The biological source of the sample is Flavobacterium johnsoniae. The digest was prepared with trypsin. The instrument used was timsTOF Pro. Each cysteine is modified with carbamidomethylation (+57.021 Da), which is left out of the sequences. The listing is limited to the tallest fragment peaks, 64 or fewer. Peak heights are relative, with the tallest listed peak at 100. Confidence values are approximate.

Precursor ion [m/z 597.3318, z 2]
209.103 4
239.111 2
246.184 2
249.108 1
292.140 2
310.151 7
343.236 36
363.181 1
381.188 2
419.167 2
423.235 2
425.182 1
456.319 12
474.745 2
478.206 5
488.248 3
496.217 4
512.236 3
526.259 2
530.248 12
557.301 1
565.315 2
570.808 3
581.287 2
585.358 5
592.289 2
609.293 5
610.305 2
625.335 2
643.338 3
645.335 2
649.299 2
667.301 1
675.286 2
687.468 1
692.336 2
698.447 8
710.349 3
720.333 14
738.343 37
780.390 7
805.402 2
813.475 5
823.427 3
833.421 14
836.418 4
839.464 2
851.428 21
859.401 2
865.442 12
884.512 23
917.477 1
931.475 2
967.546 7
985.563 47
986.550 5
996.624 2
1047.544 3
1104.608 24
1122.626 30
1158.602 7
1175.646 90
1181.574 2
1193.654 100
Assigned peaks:
- 246.184: y(2)
- 343.236: y(3)
- 456.319: y(4)
- 585.358: y(5)
- 698.447: y(6)
- 813.475: y(7)
- 884.512: y(8)
- 985.563: y(9)
- 1122.626: y(10)
- 209.103: b(2)
- 310.151: b(3)
- 381.188: b(4)
- 496.217: b(5)
- 609.293: b(6)
- 738.343: b(7)
- 851.428: b(8)
- 474.745: b(9)++
- 1047.544: b(10)
- 967.546: y(9)-H2O
- 1104.608: y(10)-H2O
- 292.140: b(3)-H2O
- 363.181: b(4)-H2O
- 478.206: b(5)-H2O
- 720.333: b(7)-H2O
- 833.421: b(8)-H2O
- 710.349: a(7)
- 1193.654: p
- 425.182: int(HTAD)
Assignment: AHTADLEIPVK (confidence 99%)
Modifications: none; Calculated monoisotopic mass: 1192.6452 Da; Mass error: +3.2 ppm; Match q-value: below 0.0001; Protein: DUF3570 domain-containing protein (BKM63_16685, A0A1J7BP85); Location: 289-299; Organism: Flavobacterium johnsoniae; Observed mass: 1192.649 Da; Stretches of unproven order: none